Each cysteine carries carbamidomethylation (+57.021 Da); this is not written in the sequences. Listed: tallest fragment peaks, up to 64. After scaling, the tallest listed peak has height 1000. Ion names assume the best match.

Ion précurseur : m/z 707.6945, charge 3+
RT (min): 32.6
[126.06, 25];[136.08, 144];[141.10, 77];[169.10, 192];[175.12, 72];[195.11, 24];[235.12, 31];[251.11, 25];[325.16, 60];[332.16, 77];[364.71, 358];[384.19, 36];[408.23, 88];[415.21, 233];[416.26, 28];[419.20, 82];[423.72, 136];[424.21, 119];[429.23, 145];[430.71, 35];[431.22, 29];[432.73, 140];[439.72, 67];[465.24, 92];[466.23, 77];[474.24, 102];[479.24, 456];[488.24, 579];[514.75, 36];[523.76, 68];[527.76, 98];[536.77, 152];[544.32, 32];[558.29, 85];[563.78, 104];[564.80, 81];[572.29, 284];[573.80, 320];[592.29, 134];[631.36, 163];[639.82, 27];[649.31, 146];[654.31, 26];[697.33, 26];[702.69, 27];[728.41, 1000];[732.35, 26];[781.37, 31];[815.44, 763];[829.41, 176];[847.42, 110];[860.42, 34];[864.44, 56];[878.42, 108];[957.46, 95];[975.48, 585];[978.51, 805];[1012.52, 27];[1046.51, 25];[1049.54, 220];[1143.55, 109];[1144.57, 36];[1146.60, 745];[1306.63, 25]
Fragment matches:
- 136.08: imm Y
- 141.10: internal-PA-CO
- 169.10: internal-PA
- 175.12: y(1)
- 195.11: b(2)
- 235.12: internal-PH
- 251.11: internal-YS
- 325.16: b(6)²⁺
- 332.16: internal-PAY
- 364.71: y(6)²⁺
- 384.19: internal-GPTQ
- 408.23: y(7)²⁺
- 415.21: b(8)-H2O²⁺
- 416.26: y(3)
- 419.20: internal-YGPT
- 424.21: b(8)²⁺
- 429.23: b(4)
- 479.24: b(9)-H2O²⁺
- 488.24: b(9)²⁺
- 527.76: b(10)-H2O²⁺
- 536.77: b(10)²⁺
- 544.32: y(4)
- 563.78: b(11)-NH3²⁺
- 564.80: y(10)-H2O²⁺
- 572.29: b(11)²⁺
- 573.80: y(10)²⁺
- 592.29: b(5)
- 631.36: y(5)
- 649.31: b(6)
- 697.33: b(13)²⁺
- 728.41: y(6)
- 815.44: y(7)
- 829.41: b(8)-H2O
- 847.42: b(8)
- 957.46: b(9)-H2O
- 975.48: b(9)
- 978.51: y(8)
- 1012.52: y(18)²⁺
- 1049.54: y(9)
- 1143.55: b(11)
- 1146.60: y(10)
- 1306.63: b(12)
Possible peptides: {"PPPHYGPTQPAYSPSQQLR": 0.99}
Mods: none
Elemental formula: C96H141N27O28
Calculated mass: 2120.0439 Da
Protein match: G protein pathway suppressor 2 (GPS2, Q13227)
Residues: 193-211

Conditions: The sample material stems from Homo sapiens. These are HCD spectra.